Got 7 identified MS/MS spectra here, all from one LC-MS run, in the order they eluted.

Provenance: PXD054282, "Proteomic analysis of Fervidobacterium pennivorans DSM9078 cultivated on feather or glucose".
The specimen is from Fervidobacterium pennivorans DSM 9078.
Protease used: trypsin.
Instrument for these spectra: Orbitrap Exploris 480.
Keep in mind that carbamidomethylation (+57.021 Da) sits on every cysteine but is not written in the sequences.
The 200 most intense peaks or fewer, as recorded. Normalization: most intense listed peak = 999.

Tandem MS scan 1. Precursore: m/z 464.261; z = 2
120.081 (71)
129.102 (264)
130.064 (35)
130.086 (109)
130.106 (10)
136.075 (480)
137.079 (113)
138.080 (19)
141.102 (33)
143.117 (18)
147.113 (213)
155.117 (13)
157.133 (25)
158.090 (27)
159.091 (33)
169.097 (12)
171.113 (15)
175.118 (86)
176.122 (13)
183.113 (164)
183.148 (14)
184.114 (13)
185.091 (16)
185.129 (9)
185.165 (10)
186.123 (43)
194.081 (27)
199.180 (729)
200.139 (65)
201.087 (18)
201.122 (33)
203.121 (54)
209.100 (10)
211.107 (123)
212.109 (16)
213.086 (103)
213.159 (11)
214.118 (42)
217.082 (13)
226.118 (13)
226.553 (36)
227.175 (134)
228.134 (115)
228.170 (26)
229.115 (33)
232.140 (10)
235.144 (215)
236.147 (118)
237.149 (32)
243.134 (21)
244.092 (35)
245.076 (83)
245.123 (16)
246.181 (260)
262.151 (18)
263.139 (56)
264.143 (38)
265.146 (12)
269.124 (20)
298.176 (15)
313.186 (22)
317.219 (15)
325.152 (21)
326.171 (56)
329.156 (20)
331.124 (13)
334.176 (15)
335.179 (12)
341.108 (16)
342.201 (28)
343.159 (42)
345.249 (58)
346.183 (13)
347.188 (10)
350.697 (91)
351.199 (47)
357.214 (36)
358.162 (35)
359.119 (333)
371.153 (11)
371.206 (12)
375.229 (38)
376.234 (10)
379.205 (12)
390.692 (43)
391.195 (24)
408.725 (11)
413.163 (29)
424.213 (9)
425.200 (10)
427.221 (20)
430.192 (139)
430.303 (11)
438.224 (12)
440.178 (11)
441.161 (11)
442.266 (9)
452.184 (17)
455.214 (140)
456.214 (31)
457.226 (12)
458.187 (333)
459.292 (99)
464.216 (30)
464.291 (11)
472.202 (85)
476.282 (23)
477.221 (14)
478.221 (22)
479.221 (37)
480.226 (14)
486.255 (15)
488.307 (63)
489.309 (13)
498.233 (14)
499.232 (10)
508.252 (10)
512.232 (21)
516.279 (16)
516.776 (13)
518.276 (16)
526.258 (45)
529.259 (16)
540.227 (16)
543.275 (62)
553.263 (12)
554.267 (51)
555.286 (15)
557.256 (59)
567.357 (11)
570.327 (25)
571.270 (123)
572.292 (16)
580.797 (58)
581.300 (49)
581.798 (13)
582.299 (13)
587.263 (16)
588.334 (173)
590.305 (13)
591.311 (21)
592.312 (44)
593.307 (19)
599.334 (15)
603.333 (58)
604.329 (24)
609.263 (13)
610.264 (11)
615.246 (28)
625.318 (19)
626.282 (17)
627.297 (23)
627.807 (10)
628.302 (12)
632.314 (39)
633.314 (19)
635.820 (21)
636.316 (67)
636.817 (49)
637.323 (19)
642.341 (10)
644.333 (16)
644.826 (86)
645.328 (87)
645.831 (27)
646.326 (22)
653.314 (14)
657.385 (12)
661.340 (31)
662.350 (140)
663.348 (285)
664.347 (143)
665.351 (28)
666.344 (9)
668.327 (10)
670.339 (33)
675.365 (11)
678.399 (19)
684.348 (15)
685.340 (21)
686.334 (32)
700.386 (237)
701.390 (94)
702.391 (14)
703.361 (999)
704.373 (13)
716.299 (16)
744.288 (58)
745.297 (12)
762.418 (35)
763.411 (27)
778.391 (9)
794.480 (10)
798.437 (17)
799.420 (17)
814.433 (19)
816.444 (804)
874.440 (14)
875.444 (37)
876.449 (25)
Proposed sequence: LNPDIEVK (very strong, 99%)
Mods: none | Intensity explained: 16% | Protein's organism: Fervidobacterium pennivorans
Ion assignments:
147.113  y1
246.181  y2
488.307  y4
603.333  y5
700.386  y6
350.697  y6++
814.433  y7
228.134  b2
129.102  y1-H2O
130.086  y1-NH3
228.170  y2-H2O
357.214  y3-H2O
211.107  b2-NH3
200.139  a2
130.106  y1-H2O isotope
212.109  b2-NH3 isotope
351.199  y6++ isotope
489.309  y4 isotope
701.390  y6 isotope
702.391  y6 2nd isotope

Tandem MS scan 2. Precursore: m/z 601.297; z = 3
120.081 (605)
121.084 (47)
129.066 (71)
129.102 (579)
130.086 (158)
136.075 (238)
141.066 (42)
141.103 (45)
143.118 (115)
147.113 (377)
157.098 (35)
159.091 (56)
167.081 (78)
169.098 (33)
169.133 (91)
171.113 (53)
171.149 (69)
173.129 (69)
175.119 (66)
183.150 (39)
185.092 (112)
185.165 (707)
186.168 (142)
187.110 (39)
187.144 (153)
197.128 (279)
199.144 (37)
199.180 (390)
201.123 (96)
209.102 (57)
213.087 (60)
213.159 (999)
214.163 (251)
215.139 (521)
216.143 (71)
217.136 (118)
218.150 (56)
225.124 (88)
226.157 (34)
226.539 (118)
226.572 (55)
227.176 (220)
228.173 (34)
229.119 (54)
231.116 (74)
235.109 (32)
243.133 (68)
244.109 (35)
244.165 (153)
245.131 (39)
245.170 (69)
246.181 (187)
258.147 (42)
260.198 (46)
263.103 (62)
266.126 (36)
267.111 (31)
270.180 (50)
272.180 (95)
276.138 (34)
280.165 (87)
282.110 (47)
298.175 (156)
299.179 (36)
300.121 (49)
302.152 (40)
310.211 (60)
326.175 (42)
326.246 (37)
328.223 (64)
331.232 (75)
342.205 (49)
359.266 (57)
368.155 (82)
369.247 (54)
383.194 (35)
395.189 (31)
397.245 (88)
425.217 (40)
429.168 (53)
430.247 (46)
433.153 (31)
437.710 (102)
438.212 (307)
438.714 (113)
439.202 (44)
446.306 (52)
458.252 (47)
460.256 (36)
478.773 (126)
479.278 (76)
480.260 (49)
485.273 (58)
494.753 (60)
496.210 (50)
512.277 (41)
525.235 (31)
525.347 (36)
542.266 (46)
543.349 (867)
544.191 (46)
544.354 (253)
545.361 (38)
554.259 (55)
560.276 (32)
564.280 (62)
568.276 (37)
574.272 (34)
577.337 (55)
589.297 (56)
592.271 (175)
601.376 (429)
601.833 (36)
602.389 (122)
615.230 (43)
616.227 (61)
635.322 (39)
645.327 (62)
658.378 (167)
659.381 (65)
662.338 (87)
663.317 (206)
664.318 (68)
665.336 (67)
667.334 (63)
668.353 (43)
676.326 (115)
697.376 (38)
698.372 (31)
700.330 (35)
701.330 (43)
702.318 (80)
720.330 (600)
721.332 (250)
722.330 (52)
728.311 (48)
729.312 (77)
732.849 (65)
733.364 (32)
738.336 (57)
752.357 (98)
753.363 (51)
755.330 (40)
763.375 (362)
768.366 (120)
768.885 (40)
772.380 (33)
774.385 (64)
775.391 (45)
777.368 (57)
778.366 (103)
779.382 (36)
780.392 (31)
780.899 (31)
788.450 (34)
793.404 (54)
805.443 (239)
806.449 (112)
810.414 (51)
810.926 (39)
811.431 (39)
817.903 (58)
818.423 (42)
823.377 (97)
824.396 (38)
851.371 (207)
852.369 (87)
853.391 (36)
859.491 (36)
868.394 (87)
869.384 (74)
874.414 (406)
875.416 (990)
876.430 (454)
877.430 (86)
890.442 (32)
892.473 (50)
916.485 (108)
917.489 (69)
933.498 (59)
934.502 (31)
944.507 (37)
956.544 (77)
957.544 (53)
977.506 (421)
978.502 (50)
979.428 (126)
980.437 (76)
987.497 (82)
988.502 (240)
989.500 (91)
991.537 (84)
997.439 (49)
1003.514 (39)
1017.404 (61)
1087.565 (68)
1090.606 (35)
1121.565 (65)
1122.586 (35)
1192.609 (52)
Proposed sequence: ELTEHAGMQFDPSIVK (very strong, 99%)
Mods: none | Intensity explained: 35% | Protein's organism: Fervidobacterium pennivorans
Ion assignments:
147.113  y1
246.181  y2
359.266  y3
543.349  y5
272.180  y5++
658.378  y6
805.443  y7
933.498  y8
1121.565  y10
1192.609  y11
665.336  y12++
243.133  b2
738.336  b7
869.384  b8
997.439  b9
129.102  y1-H2O
130.086  y1-NH3
916.485  y8-NH3
458.252  y8-H2O++
225.124  b2-H2O
326.175  b3-H2O
592.271  b5-H2O
663.317  b6-H2O
720.330  b7-H2O
851.371  b8-H2O
979.428  b9-H2O
215.139  a2
266.126  internal HAG
280.165  internal PSI-H2O
282.110  internal DPS-H2O
298.175  internal PSI
300.121  internal DPS
368.155  internal TEH
397.245  internal PSIV
120.081  immonium F
121.084  immonium F isotope
216.143  a2 isotope
299.179  internal PSI isotope
544.354  y5 isotope
545.361  y5 2nd isotope
659.381  y6 isotope
664.318  b6-H2O isotope
721.332  b7-H2O isotope
722.330  b7-H2O 2nd isotope
806.449  y7 isotope
852.369  b8-H2O isotope
917.489  y8-NH3 isotope
934.502  y8 isotope
980.437  b9-H2O isotope
Likely interfering peptide: IVIPDSEDALK (2+), giving b2 213.159, y2 260.198, b3 326.246, y3 331.232, y6 662.338, y7 777.368, y8 874.414, y9 987.497

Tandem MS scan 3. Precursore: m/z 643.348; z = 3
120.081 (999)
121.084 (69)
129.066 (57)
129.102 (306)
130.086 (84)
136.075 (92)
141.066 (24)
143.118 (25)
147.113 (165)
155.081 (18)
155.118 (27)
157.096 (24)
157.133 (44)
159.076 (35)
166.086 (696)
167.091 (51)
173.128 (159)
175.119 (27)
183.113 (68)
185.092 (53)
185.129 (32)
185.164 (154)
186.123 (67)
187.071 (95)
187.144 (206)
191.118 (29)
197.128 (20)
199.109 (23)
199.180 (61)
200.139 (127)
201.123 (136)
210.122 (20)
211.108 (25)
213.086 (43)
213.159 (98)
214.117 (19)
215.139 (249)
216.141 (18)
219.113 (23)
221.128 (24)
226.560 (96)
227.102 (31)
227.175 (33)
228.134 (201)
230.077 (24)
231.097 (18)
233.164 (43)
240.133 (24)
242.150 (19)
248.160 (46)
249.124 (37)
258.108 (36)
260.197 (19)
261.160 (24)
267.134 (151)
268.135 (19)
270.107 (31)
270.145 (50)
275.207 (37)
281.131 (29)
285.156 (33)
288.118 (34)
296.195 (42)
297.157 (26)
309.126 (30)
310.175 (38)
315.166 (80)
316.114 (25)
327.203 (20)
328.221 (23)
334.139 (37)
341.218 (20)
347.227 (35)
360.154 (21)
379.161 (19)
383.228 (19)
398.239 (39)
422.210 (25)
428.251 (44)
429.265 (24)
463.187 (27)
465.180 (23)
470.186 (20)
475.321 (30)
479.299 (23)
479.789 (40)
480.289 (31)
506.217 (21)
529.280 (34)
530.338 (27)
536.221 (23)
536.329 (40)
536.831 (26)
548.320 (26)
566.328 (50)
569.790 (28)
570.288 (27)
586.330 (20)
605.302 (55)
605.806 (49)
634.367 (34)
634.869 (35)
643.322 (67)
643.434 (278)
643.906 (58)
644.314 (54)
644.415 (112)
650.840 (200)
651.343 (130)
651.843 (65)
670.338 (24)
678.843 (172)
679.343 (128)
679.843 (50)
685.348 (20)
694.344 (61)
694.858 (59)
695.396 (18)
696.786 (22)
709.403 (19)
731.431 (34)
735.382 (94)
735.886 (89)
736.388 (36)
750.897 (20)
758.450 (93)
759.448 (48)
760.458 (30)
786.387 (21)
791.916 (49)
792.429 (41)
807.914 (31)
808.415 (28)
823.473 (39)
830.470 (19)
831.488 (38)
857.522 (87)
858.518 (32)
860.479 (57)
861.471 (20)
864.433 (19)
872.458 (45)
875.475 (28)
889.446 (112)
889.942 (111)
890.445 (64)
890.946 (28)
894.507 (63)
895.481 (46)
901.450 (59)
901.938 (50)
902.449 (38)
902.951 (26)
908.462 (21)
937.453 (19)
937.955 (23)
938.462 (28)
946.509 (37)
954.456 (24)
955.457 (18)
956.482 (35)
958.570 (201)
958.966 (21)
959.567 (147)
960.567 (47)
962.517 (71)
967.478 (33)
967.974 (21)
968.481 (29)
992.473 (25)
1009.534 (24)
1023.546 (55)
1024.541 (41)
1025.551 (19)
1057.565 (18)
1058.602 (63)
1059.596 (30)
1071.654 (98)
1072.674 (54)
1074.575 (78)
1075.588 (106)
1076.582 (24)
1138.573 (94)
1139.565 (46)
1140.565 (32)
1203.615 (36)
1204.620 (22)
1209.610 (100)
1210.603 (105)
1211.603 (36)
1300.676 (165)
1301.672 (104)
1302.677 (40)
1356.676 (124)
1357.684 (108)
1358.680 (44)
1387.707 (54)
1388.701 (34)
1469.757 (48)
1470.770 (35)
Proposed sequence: ISINLSPEGADNLEKVTK (very strong, 99%)
Mods: none | Intensity explained: 19% | Protein's organism: Fervidobacterium pennivorans
Ion assignments:
147.113  y1
248.160  y2
347.227  y3
475.321  y4
831.488  y7
946.509  y8
1074.575  y10
1203.615  y11
1300.676  y12
650.840  y12++
1387.707  y13
694.344  y13++
750.897  y14++
807.914  y15++
201.123  b2
428.251  b4
129.102  y1-H2O
130.086  y1-NH3
1057.565  y10-NH3
529.280  y10-NH3++
685.348  y13-H2O++
183.113  b2-H2O
296.195  b3-H2O
173.128  a2
651.343  y12++ isotope
651.843  y12++ 2nd isotope
808.415  y15++ isotope
1204.620  y11 isotope
1301.672  y12 isotope
1302.677  y12 2nd isotope
1388.701  y13 isotope

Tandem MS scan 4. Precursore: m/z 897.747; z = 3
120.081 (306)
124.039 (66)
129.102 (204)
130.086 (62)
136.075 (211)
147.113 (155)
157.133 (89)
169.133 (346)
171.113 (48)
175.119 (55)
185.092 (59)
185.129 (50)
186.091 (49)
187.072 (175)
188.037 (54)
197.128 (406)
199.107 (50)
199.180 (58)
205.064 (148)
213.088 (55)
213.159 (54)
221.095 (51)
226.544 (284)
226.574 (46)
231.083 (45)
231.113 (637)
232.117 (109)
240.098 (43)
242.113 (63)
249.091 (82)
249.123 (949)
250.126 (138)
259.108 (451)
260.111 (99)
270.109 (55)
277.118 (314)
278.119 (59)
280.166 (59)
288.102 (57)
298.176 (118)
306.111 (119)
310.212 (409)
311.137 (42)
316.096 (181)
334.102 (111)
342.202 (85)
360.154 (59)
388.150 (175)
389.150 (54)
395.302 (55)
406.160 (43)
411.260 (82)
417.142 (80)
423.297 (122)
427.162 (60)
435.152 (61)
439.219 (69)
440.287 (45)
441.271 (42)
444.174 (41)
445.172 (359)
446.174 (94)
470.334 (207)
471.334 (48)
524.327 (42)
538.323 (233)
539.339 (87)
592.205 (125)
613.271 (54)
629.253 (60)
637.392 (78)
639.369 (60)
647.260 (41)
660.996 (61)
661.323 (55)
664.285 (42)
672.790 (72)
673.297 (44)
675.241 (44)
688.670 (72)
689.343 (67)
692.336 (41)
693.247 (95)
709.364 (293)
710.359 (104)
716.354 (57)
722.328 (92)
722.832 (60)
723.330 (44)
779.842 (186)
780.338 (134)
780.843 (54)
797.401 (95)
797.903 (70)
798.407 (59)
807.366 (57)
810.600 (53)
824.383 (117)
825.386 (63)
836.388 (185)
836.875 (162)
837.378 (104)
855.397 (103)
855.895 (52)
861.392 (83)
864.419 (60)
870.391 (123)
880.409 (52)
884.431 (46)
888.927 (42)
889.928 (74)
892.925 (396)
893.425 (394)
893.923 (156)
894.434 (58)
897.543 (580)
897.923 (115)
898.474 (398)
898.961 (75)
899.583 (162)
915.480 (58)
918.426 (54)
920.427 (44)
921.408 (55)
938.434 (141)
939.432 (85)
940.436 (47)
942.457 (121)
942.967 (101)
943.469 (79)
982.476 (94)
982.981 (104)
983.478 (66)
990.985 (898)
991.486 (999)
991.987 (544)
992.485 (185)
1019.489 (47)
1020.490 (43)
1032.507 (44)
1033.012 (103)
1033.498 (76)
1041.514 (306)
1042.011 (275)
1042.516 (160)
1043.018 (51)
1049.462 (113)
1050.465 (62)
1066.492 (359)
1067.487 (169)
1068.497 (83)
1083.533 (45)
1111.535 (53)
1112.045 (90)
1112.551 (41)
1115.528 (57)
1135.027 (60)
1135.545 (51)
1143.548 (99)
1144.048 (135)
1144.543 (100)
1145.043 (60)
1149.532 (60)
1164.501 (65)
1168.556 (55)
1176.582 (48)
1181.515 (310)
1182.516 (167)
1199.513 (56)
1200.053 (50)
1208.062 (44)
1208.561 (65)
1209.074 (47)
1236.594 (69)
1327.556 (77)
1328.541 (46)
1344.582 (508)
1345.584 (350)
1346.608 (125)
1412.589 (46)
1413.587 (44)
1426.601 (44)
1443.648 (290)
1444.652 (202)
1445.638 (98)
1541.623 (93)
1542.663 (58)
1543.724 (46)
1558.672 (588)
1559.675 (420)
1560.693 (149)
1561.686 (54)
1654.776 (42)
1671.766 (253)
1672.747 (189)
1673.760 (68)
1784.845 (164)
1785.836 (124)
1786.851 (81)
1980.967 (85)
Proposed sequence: EFEGM[Oxidation]TPVLIDVYDQNDNRYEK (very strong, 99%)
Mods: oxidation on M5 | Intensity explained: 70% | Protein's organism: Fervidobacterium pennivorans
Ion assignments:
147.113  y1
439.219  y3
709.364  y5
824.383  y6
938.434  y7
1066.492  y8
1181.515  y9
1344.582  y10
672.790  y10++
1443.648  y11
722.328  y11++
1558.672  y12
779.842  y12++
1671.766  y13
836.388  y13++
1784.845  y14
892.925  y14++
942.457  y15++
1980.967  y16
990.985  y16++
1041.514  y17++
1143.548  y19++
1208.062  y20++
277.118  b2
406.160  b3
129.102  y1-H2O
130.086  y1-NH3
692.336  y5-NH3
807.366  y6-NH3
920.427  y7-H2O
921.408  y7-NH3
1049.462  y8-NH3
1164.501  y9-NH3
1327.556  y10-NH3
664.285  y10-NH3++
982.476  y16-NH3++
1032.507  y17-H2O++
1111.535  y19-CH4SO++
1135.027  y19-NH3++
259.108  b2-H2O
388.150  b3-H2O
445.172  b4-H2O
592.205  b5-H2O
693.247  b6-H2O
249.123  a2
169.133  internal PV-CO
171.113  internal TP-CO
187.072  internal EG
197.128  internal PV
199.107  internal TP
205.064  internal GM[Oxidation]
213.159  internal VL
221.095  internal M[Oxidation]T-CO
249.091  internal M[Oxidation]T
280.166  internal TPV-H2O
288.102  internal GM[Oxidation]T-H2O
298.176  internal TPV
306.111  internal GM[Oxidation]T
310.212  internal PVL
342.202  internal LID
411.260  internal TPVL
423.297  internal PVLI
435.152  internal EGM[Oxidation]T
441.271  internal VLID
538.323  internal PVLID
637.392  internal PVLIDV
120.081  immonium F
136.075  immonium Y
250.126  a2 isotope
260.111  b2-H2O isotope
278.119  b2 isotope
389.150  b3-H2O isotope
446.174  b4-H2O isotope
673.297  y10++ isotope
722.832  y11++ isotope
723.330  y11++ 2nd isotope
780.338  y12++ isotope
780.843  y12++ 2nd isotope
825.386  y6 isotope
893.425  y14++ isotope
893.923  y14++ 2nd isotope
939.432  y7 isotope
940.436  y7 2nd isotope
942.967  y15++ isotope
943.469  y15++ 2nd isotope
982.981  y16-NH3++ isotope
983.478  y16-NH3++ 2nd isotope
991.486  y16++ isotope
991.987  y16++ 2nd isotope
992.485  y16++ 3rd isotope
1033.012  y17-H2O++ isotope
1042.011  y17++ isotope
1042.516  y17++ 2nd isotope
1043.018  y17++ 3rd isotope
1050.465  y8-NH3 isotope
1067.487  y8 isotope
1068.497  y8 2nd isotope
1112.045  y19-CH4SO++ isotope
1112.551  y19-CH4SO++ 2nd isotope
1144.048  y19++ isotope
1144.543  y19++ 2nd isotope
1145.043  y19++ 3rd isotope
1182.516  y9 isotope
1208.561  y20++ isotope
1345.584  y10 isotope
1444.652  y11 isotope
1559.675  y12 isotope
1785.836  y14 isotope
1786.851  y14 2nd isotope

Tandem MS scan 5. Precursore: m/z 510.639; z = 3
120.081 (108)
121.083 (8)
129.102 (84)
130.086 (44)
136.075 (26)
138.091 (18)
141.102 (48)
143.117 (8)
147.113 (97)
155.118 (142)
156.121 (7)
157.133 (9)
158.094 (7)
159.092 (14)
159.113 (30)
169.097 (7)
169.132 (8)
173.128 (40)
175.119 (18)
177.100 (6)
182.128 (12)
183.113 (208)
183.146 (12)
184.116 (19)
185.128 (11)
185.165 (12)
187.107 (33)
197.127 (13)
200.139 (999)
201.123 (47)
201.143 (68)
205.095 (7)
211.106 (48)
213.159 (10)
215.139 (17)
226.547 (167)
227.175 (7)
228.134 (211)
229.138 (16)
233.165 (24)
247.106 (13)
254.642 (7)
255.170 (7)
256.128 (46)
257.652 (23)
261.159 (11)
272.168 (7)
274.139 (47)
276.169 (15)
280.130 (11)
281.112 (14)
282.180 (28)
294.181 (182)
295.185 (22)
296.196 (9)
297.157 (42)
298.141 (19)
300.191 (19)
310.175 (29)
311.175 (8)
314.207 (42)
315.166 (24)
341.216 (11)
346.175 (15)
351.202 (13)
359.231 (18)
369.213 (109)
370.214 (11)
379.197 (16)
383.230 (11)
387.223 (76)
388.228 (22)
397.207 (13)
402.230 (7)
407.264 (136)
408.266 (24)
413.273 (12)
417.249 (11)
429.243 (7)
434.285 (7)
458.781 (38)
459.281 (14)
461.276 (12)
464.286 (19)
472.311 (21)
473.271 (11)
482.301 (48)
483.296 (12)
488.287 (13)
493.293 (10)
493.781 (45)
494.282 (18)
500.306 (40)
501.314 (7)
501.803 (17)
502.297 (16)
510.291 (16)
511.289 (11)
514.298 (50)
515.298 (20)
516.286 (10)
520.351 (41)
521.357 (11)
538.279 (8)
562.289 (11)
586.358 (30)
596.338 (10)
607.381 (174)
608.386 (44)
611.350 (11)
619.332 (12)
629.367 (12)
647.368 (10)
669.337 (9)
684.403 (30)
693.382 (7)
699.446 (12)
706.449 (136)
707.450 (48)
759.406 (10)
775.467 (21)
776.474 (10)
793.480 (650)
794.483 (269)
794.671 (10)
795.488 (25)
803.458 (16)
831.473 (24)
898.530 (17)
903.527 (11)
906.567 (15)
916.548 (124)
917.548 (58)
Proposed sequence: KTSGVLIFGLPIER (strong, 90%)
Mods: none | Intensity explained: 10% | Protein's organism: Fervidobacterium pennivorans
Ion assignments:
175.119  y1
417.249  y3
514.298  y4
257.652  y4++
684.403  y6
831.473  y7
159.092  b3++
473.271  b5
586.358  b6
699.446  b7
903.527  b9
158.094  y1-NH3
228.134  b5-H2O++
341.216  b7-H2O++
500.306  b10-NH3++
120.081  immonium F
121.083  immonium F isotope
515.298  y4 isotope
Likely interfering peptide: NLSVSILFK (2+), giving y1 147.113, y2 294.181, b3 315.166, y3 407.264, y4 520.351, y5 607.381, y6 706.449, y7 793.480, y8 906.567

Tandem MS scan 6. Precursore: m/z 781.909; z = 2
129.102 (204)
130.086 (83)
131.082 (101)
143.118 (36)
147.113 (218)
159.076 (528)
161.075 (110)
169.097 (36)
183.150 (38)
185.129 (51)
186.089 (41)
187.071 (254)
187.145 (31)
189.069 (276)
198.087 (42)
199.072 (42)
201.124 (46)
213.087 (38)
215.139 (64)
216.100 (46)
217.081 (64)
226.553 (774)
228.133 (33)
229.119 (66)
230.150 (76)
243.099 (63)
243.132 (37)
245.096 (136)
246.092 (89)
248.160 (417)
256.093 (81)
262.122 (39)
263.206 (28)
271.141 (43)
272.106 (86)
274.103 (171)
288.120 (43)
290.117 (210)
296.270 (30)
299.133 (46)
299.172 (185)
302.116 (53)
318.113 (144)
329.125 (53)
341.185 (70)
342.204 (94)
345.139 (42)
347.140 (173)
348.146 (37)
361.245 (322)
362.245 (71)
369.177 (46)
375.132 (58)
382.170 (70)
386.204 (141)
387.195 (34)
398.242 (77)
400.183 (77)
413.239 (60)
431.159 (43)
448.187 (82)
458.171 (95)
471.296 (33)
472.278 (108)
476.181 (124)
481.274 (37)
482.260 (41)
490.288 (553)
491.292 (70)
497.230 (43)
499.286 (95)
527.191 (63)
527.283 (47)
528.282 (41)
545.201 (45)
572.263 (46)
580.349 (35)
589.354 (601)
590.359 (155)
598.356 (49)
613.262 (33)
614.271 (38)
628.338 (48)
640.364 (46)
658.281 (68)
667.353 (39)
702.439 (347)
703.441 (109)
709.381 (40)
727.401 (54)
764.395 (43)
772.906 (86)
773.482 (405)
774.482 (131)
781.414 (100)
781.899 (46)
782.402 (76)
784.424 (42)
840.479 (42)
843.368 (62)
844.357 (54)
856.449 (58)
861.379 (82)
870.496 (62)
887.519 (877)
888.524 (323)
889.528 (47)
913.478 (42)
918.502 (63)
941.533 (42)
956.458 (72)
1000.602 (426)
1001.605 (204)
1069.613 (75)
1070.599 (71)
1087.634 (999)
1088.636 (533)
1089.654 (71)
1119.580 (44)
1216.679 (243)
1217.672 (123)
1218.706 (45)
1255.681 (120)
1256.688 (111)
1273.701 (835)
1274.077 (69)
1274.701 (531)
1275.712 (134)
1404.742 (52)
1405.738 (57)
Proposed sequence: TGMGESLNAIVELTK (very strong, 99%)
Mods: none | Intensity explained: 80% | Protein's organism: Fervidobacterium pennivorans
Ion assignments:
147.113  y1
248.160  y2
361.245  y3
490.288  y4
589.354  y5
702.439  y6
773.482  y7
887.519  y8
1000.602  y9
1087.634  y10
1216.679  y11
1273.701  y12
1404.742  y13
159.076  b2
290.117  b3
347.140  b4
476.181  b5
861.379  b9
129.102  y1-H2O
130.086  y1-NH3
230.150  y2-H2O
472.278  y4-H2O
870.496  y8-NH3
1070.599  y10-NH3
1255.681  y12-H2O
272.106  b3-H2O
329.125  b4-H2O
458.171  b5-H2O
545.201  b6-H2O
658.281  b7-H2O
843.368  b9-H2O
844.357  b9-NH3
956.458  b10-H2O
131.082  a2
262.122  a3
448.187  a5
772.906  parent-H2O++
161.075  internal GM-CO
185.129  internal AI
186.089  internal NA
187.071  internal GE
187.145  internal LT-CO
189.069  internal GM
199.072  internal ES-H2O
201.124  internal SL
215.139  internal LT
217.081  internal ES
228.133  internal LN
229.119  internal VE
243.132  internal EL
246.092  internal GMG
256.093  internal GES-H2O
274.103  internal GES
299.172  internal LNA
318.113  internal MGE
342.204  internal IVE
375.132  internal GMGE
386.204  internal SLNA
398.242  internal NAIV
413.239  internal AIVE
348.146  b4 isotope
362.245  y3 isotope
491.292  y4 isotope
590.359  y5 isotope
703.441  y6 isotope
774.482  y7 isotope
888.524  y8 isotope
889.528  y8 2nd isotope
1001.605  y9 isotope
1088.636  y10 isotope
1217.672  y11 isotope
1256.688  y12-H2O isotope
1274.701  y12 isotope
1275.712  y12 2nd isotope
1405.738  y13 isotope

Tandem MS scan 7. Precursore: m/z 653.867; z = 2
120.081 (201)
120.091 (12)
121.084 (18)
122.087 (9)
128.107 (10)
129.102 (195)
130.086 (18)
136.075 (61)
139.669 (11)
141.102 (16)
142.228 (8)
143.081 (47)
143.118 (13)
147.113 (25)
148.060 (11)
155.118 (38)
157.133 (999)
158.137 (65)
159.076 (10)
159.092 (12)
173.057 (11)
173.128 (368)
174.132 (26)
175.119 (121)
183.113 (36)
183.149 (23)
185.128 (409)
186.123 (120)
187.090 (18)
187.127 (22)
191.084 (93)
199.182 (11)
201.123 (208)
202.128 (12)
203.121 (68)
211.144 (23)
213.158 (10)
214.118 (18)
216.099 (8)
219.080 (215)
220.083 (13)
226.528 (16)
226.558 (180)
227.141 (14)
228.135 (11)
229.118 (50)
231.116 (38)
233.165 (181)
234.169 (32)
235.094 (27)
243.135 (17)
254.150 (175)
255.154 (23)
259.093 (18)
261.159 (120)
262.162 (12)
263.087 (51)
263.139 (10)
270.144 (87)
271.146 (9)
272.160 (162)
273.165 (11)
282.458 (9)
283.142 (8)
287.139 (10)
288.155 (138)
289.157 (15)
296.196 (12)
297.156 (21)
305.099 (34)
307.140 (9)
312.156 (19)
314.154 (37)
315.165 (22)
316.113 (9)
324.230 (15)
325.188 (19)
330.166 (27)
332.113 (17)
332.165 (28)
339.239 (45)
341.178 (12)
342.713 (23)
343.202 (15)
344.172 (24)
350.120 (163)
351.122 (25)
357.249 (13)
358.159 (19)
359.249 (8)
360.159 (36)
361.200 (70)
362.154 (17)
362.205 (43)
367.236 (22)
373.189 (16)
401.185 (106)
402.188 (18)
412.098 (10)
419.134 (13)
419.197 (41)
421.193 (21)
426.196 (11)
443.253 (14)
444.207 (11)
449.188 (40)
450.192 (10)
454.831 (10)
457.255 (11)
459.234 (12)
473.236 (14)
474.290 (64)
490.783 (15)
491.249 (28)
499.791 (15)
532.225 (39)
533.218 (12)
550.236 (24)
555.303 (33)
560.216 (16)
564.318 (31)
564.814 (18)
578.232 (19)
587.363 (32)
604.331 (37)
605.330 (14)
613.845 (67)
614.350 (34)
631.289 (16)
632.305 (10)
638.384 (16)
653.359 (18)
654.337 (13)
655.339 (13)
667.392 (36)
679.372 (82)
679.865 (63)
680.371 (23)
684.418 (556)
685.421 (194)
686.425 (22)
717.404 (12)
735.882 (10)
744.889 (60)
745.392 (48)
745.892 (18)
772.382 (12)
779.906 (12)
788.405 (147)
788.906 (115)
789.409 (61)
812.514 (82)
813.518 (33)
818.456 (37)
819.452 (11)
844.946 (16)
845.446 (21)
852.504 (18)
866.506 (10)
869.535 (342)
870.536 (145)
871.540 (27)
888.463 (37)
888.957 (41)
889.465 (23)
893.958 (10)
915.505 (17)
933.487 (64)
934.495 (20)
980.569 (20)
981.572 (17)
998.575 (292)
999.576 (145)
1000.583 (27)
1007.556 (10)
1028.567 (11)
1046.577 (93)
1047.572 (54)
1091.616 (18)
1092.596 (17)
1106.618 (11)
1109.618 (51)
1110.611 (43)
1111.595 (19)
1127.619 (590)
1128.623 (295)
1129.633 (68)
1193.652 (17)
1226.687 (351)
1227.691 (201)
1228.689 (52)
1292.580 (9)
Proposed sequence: IFLDTLLETNK (strong, 90%)
Mods: none | Intensity explained: 10% | Protein's organism: Fervidobacterium pennivorans
Ion assignments:
147.113  y1
491.249  y4
604.331  y5
717.404  y6
818.456  y7
933.487  y8
1193.652  y10
261.159  b2
1046.577  b9
129.102  y1-H2O
130.086  y1-NH3
473.236  y4-H2O
1028.567  b9-H2O
233.165  a2
120.081  immonium F
121.084  immonium F isotope
234.169  a2 isotope
262.162  b2 isotope
605.330  y5 isotope
819.452  y7 isotope
934.495  y8 isotope
1047.572  b9 isotope
Likely interfering peptide: ALSISMMVEEGKPIIWR (3+), giving y1 175.119, b2 185.128, b3 272.160, y2 361.200, y4 587.363, y5 684.418, y6 812.514, y7 869.535, y8 998.575, y9 1127.619, y10 1226.687